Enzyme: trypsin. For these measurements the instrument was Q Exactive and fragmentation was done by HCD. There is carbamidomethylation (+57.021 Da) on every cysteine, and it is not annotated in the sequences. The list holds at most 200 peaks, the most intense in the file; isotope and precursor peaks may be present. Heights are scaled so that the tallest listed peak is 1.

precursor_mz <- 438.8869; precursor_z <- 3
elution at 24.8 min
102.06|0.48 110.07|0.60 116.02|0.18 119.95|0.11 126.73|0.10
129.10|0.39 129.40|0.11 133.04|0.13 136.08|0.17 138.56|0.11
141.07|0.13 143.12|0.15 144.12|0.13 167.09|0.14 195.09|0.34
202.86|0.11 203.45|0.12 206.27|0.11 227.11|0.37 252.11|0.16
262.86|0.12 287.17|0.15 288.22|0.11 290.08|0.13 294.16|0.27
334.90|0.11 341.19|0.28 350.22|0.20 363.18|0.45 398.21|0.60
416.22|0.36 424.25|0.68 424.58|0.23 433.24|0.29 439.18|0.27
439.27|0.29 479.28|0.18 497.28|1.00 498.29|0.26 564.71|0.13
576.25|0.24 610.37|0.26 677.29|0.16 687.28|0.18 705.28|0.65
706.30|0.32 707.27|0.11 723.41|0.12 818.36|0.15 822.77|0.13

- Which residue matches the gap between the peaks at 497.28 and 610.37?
  The spacing comes out at 113.09. That corresponds to leucine or isoleucine (L/I), residue mass 113.08.

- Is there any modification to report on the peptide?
  The answer is no.

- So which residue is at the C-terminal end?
  K, that is, lysine.

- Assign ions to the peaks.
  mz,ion
497.28,y5
705.28,b6
110.07,immonium H
398.21,y4
102.06,immonium E
129.10,y1-H2O
416.22,b4
341.19,y3
294.16,VGH internal
610.37,y6
498.29,y5+i
576.25,b5
687.28,b6-H2O
677.29,a6
252.11,GHG internal
287.17,b3
818.36,b7
133.04,immonium C(cam)

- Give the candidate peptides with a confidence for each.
  - KGTECEIVGHGK	99%

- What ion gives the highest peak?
  m/z: 497.28 | Ion: y5 | Description: the last 5 residues (VGHGK), charge 1+